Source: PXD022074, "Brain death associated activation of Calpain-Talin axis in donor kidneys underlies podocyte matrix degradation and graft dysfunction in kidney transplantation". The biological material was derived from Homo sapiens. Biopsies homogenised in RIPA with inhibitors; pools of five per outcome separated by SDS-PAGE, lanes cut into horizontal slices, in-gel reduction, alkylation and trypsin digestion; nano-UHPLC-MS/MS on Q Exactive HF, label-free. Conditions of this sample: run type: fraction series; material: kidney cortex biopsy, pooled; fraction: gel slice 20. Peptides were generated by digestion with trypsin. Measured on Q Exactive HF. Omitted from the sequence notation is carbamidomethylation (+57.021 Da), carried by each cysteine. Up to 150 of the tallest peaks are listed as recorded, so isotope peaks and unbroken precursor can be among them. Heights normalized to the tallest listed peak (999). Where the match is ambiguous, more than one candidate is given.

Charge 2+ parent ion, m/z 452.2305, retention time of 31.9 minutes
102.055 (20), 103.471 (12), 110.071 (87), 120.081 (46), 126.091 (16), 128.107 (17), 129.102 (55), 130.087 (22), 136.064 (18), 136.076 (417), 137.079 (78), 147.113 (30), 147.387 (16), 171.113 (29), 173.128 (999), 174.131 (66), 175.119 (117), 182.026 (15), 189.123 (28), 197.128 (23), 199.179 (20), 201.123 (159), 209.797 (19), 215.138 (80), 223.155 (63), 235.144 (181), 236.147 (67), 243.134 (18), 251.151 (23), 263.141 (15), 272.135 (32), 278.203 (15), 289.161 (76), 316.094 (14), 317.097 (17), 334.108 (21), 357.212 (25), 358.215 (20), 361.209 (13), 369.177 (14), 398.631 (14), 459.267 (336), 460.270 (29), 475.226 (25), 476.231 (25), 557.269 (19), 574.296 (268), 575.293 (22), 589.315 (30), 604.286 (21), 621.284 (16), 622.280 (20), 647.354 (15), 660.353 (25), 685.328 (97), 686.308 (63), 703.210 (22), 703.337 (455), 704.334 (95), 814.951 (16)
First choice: SLEDGLNR
Match probability: 99%
Calculated mass: 902.4458 Da; Matched intensity: 64%; Backbone bonds with an ion: 5 of 7; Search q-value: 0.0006; Neutral mass: 902.446 Da
Peaks accounted for:
- 102.055: imm(E)
- 171.113: internal GL
- 173.128: a2
- 174.131: a2 isotope
- 175.119: y1
- 201.123: b2
- 215.138: internal LE-CO
- 243.134: internal LE
- 272.135: y2-NH3
- 289.161: y2
- 459.267: y4
- 460.270: y4 isotope
- 557.269: y5-NH3
- 574.296: y5
- 685.328: y6-H2O
- 686.308: y6-NH3
- 703.337: y6
- 704.334: y6 isotope